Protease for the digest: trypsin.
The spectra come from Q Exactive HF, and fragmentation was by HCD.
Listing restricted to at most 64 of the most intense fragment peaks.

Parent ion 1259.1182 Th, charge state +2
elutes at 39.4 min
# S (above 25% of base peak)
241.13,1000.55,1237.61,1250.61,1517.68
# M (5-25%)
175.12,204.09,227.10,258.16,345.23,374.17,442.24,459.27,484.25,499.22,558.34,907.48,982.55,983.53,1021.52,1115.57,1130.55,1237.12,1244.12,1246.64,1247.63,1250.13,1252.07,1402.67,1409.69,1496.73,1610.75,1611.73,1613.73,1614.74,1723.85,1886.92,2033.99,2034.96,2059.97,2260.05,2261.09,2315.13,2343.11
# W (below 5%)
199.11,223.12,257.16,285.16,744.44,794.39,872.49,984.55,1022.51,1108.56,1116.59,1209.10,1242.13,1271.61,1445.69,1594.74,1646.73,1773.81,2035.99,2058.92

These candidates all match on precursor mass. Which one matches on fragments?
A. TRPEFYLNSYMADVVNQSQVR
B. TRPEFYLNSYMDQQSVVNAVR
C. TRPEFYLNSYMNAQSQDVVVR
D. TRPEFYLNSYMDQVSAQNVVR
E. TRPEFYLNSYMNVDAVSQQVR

B, namely TRPEFYLNSYMDQQSVVNAVR. For the b and y ions, the match counts are 20 for A, 29 for B, 20 for C, 23 for D and 20 for E.

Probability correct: 99%
What each peak is: 1000.55 y9; 1517.68 b12; 1250.61 precursor-NH3^2+; 241.13 b2-NH3; 175.12 y1; 1250.13 precursor-H2O^2+; 2260.05 y19; 258.16 b2; 484.25 b4; 1610.75 y14; 1723.85 y15; 983.53 y9-NH3; 558.34 y5; 2343.11 b20; 1496.73 y13; 1409.69 y12; 459.27 y4; 1115.57 y10; 2033.99 y17; 1021.52 b8; 227.10 int. PE; 1247.63 y11 13C; 1402.67 b11; 1886.92 y16; 345.23 y3; 982.55 y9-H2O; 1246.64 y11; 374.17 int. PEF; 2315.13 a20; 907.48 b7; 442.24 y4-NH3; 1130.55 y19^2+; 1108.56 b9; 285.16 int. VNA; 872.49 y8; 257.16 y2-NH3; 2058.92 b17; 1271.61 b10; 1773.81 b14; 199.11 int. PE-CO; 744.44 y7; 794.39 b6